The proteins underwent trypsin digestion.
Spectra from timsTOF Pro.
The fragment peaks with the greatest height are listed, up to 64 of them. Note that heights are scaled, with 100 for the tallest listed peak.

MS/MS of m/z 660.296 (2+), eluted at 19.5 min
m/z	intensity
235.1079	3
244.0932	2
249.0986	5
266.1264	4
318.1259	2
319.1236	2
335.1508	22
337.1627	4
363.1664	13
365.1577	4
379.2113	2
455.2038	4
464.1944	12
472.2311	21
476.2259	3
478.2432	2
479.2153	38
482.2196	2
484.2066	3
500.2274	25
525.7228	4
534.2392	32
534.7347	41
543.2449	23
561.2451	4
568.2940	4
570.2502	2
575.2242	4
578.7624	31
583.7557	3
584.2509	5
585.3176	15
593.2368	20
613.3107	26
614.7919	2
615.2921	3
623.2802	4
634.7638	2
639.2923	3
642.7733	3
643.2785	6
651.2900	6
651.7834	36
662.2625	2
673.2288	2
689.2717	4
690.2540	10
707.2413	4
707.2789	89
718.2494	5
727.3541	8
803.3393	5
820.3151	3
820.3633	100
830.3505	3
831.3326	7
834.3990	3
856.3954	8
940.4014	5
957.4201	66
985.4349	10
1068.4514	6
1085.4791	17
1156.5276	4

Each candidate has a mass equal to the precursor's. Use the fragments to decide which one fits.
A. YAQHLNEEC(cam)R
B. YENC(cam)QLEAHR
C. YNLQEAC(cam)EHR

Choice A, YAQHLNEEC(cam)R. Compare the matched b and y ions: 18 for A, 2 for B and 2 for C.

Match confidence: confident
Annotated peaks: 235.1079 b2+ | 244.0932 internal NE | 266.1264 internal QH | 318.1259 y2-NH3+ | 335.1508 y2+ | 337.1627 internal AQH | 363.1664 b3+ | 379.2113 internal QHL | 464.1944 y3+ | 472.2311 a4+ | 479.2153 y7++ | 482.2196 b4-H2O+ | 500.2274 b4+ | 534.2392 y8-H2O++ | 534.7347 y8-NH3++ | 543.2449 y8++ | 570.2502 y9-NH3++ | 575.2242 y4-H2O+ | 578.7624 y9++ | 585.3176 a5+ | 593.2368 y4+ | 613.3107 b5+ | 651.2900 precursor-H2O++ | 651.7834 precursor-NH3++ | 689.2717 y5-H2O+ | 690.2540 y5-NH3+ | 707.2789 y5+ | 727.3541 b6+ | 803.3393 y6-NH3+ | 820.3633 y6+ | 856.3954 b7+ | 940.4014 y7-NH3+ | 957.4201 y7+ | 985.4349 b8+ | 1068.4514 y8-NH3+ | 1085.4791 y8+ | 1156.5276 y9+